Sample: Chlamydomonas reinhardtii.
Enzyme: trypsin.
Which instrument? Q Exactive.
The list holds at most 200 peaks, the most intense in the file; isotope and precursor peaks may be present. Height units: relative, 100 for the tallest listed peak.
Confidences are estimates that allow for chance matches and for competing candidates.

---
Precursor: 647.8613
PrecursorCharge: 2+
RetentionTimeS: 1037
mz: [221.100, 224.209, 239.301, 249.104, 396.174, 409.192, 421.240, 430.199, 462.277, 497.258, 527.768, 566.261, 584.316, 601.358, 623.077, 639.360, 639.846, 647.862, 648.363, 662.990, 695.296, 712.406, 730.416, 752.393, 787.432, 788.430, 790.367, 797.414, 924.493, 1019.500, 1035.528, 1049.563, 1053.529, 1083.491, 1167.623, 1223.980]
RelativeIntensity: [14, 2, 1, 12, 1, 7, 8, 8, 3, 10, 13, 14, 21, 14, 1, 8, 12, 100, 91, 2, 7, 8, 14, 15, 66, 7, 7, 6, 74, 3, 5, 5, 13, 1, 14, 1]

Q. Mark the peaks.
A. y5 at 601.36, y6 +E at 730.42, y7 +G at 787.43, y8 +H at 924.49, y9 +E at 1053.53, b9 at 1049.56, y6-18 at 712.41, y9-18 at 1035.53, precursor(2+) at 647.86, precursor(2+) isotope at 648.36, y7 isotope at 788.43

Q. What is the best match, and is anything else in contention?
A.
1) KLEHGEELLAR [confident, 99%]

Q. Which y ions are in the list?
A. y5, y6, y7, y8 and y9.